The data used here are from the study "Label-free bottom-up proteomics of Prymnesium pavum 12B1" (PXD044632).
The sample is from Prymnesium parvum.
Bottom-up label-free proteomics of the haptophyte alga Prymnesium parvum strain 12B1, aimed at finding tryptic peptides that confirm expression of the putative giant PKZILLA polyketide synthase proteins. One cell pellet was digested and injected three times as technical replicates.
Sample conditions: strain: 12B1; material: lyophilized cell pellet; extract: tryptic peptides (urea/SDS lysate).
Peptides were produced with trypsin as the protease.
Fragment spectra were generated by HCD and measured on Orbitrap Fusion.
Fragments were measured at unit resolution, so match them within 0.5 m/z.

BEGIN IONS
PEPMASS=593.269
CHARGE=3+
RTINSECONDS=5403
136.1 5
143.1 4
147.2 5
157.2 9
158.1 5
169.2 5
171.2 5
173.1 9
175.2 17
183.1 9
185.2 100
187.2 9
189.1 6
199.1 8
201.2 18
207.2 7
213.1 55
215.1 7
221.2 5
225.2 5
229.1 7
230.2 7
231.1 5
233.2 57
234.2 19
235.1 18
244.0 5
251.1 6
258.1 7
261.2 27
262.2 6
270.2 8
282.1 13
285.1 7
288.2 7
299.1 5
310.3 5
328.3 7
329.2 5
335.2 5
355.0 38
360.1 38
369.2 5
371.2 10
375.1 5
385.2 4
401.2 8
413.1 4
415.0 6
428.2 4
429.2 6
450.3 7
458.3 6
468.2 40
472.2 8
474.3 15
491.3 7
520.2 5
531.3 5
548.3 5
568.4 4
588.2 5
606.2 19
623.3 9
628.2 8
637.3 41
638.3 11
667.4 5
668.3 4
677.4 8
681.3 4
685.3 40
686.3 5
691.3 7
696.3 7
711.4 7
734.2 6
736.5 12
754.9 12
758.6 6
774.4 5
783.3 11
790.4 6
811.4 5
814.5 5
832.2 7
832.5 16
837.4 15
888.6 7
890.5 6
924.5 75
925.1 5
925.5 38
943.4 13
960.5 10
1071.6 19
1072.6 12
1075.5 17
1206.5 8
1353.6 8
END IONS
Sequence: VIPDFMDQFGC[Carbamidomethyl]PHSK
ID confidence: 0.99
Molecular formula: C79H116N20O23S2 | Monoisotopic mass: 1776.7964 Da | Intensity explained: 31% | Cleavages seen: 13 of 14 | Species: Prymnesium parvum | Precursor neutral mass: 1776.785 Da | Order not shown by the fragments: V1-I2
Matched peaks:
- 185.2: a2+
- 213.1: b2+
- 685.3: y6+
- 468.2: y4+
- 234.2: y2+
- 1075.5: y9+
- 832.5: y7+
- 943.4: y8-NH3+
- 783.3: y13++
- 371.2: y3+
- 960.5: y8+
- 677.4: y11++
- 1206.5: y10+
- 628.2: y5+
- 1353.6: y11+
- 450.3: y4-H2O+
- 667.4: y6-H2O+
- 686.3: y6+ 13C
- 147.2: y1+
- 310.3: b3+